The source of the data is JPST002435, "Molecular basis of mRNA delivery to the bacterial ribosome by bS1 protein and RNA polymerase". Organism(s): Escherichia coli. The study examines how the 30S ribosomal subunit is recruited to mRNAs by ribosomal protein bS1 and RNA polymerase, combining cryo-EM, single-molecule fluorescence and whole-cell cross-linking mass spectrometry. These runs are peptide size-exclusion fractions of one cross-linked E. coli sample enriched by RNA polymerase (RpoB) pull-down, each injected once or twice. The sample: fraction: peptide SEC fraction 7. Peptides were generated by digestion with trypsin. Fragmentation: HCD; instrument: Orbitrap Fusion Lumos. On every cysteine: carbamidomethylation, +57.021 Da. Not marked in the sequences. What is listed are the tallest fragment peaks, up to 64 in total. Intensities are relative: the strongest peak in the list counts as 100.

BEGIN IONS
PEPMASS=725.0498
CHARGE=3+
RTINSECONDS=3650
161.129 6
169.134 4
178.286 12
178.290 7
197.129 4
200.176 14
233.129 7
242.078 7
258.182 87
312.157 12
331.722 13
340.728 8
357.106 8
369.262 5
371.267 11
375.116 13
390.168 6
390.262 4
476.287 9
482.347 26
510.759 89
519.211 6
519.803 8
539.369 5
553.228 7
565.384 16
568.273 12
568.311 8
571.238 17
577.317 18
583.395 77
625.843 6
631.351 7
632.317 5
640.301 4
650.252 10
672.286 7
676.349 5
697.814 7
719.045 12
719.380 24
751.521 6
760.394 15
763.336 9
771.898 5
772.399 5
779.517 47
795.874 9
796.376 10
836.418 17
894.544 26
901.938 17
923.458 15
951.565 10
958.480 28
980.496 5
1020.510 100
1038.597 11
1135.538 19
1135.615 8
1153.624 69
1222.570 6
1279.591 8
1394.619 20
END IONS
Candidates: unknown